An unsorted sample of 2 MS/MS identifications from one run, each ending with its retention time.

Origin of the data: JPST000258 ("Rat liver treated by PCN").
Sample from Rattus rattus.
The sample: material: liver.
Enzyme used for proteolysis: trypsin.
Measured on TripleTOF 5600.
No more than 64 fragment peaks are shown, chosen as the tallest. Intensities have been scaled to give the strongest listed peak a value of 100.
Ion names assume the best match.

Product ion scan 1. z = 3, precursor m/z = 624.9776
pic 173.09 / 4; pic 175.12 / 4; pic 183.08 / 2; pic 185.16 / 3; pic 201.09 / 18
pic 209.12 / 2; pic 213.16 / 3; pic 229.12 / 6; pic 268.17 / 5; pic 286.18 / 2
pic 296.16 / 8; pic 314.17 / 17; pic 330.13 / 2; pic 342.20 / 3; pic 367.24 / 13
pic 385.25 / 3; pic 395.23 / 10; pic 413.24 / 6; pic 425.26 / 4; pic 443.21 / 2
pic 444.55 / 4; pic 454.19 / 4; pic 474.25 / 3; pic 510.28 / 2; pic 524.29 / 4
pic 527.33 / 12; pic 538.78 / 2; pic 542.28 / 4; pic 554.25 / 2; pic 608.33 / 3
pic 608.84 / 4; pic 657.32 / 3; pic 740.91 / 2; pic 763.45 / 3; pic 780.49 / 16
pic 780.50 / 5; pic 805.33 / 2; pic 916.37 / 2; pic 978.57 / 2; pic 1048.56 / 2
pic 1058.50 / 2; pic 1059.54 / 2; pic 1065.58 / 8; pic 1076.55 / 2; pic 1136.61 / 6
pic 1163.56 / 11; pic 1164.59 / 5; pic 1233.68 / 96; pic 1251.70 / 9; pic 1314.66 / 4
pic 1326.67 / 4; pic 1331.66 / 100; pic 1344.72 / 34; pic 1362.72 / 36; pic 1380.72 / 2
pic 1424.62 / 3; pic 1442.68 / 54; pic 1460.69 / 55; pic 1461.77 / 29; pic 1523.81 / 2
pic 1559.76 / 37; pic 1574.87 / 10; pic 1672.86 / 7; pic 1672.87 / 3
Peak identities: 175.12 = y1 +R; 527.33 = y5; 780.49 = y7 +PR; 474.25 = y8++ +S(+79.97); 1163.56 = y10 +SE; 1331.66 = y12 +PA; 1460.69 = y13 +E; 1559.76 = y14 +V; 1672.86 = y15 +L; 201.09 = b2 +EA; 314.17 = b3 +L; 413.24 = b4 +V; 542.28 = b5 +E; 763.45 = y7-NH3; 425.26 = y8-H3PO4++; 1058.50 = y9-H2O; 1065.58 = y10-H3PO4; 1136.61 = y11-H3PO4; 1233.68 = y12-H3PO4; 657.32 = y12-H2O++; 1362.72 = y13-H3PO4; 1442.68 = y13-H2O; 1461.77 = y14-H3PO4; 1574.87 = y15-H3PO4; 296.16 = b3-H2O; 395.23 = b4-H2O; 173.09 = a2; 385.25 = a4; 229.12 = VE internal; 342.20 = LVE internal
Candidate sequences:
1. EALVEPASES(+79.97)PRPALAR | firm, 99%
Retention time: 34.6 min

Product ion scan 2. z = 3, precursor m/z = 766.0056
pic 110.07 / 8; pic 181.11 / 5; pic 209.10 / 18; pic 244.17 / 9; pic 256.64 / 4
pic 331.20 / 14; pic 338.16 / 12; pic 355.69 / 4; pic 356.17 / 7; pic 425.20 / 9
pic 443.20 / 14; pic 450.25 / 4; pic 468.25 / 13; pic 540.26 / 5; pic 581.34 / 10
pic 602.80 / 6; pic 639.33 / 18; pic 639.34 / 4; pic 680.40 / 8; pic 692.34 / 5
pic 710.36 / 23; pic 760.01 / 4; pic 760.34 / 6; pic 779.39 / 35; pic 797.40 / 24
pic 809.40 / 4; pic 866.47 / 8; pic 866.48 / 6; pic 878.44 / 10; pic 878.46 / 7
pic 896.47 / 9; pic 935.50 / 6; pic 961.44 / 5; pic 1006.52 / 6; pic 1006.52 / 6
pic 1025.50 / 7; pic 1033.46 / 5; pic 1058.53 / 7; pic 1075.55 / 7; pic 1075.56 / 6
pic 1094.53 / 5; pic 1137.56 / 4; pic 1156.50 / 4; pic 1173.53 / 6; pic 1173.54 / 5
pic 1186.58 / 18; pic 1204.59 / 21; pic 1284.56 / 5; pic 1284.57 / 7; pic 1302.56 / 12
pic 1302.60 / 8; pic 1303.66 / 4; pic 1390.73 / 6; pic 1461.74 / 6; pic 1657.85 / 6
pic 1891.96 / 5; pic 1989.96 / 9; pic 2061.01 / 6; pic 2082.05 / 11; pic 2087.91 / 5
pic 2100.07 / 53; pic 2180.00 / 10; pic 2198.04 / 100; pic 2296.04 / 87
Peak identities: 244.17 = y2 +PK; 331.20 = y3 +S; 468.25 = y4 +H; 581.34 = y5 +L; 680.40 = y6 +V; 866.47 = y8 +GE; 1033.46 = y9 +S(+79.97); 2087.91 = y19; 209.10 = b2 +HA; 356.17 = b3 +F; 443.20 = b4 +S; 540.26 = b5 +P; 639.33 = b6 +V; 710.36 = b7 +A; 355.69 = b7++; 797.40 = b8 +S; 896.47 = b9 +V; 1025.50 = b10 +E; 450.25 = y4-H2O; 935.50 = y9-H3PO4; 1006.52 = y10-H3PO4; 1173.53 = y11-H3PO4; 1302.56 = y12-H3PO4; 878.44 = y17-H3PO4++; 1989.96 = y19-H3PO4; 2061.01 = y20-H3PO4; 338.16 = b3-H2O; 425.20 = b4-H2O; 692.34 = b7-H2O; 779.39 = b8-H2O; 878.46 = b9-H2O; 1094.53 = b11-H3PO4; 181.11 = a2; 760.01 = p-H2O+++; 760.34 = p-NH3+++; 110.07 = imm. H
Candidate sequences:
1. HAFSPVASVES(+79.97)AS(+79.97)GEVLHSPK | firm, 99%
Retention time: 43.0 min